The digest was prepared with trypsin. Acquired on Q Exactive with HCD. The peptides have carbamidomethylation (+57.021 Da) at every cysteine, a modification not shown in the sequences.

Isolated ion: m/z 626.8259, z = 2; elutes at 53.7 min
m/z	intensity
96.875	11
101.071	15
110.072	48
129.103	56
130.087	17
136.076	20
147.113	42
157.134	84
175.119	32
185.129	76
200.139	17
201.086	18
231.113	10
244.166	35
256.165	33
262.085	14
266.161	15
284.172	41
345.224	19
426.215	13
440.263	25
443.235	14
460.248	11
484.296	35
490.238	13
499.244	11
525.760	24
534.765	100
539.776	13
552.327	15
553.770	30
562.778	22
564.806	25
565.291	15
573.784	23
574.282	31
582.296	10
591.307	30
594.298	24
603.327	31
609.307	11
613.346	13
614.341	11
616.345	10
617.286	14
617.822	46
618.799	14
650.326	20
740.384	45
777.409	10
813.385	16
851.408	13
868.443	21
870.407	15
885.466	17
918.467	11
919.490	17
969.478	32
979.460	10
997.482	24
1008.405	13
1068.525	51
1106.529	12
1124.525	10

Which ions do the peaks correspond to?
101.071 is immonium Q, 110.072 is immonium H, 129.103 is y1-H2O, 130.087 is y1-NH3, 136.076 is immonium Y, 147.113 is y1, 157.134 is a2, 185.129 is b2, 201.086 is int. AE, 256.165 is b3, 266.161 is y2-H2O, 284.172 is y2, 426.215 is y7-NH3++, 440.263 is y4, 490.238 is y8-H2O++, 499.244 is y8++, 525.760 is y9-H2O++, 534.765 is y9++, 553.770 is b10++, 582.296 is y10-H2O++, 591.307 is y10++, 603.327 is y5, 617.822 is precursor-H2O++, 650.326 is b6, 740.384 is y6, 813.385 is b7, 851.408 is y7-NH3, 868.443 is y7, 870.407 is b8, 969.478 is b9, 997.482 is y8, 1068.525 is y9, 1106.529 is b10

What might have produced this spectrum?
ALAEQHYGVHK
Certainty: 99%
Other possibilities: n/a

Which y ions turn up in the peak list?
y1, y2, y4, y5, y6, y7, y8, y9 and y10.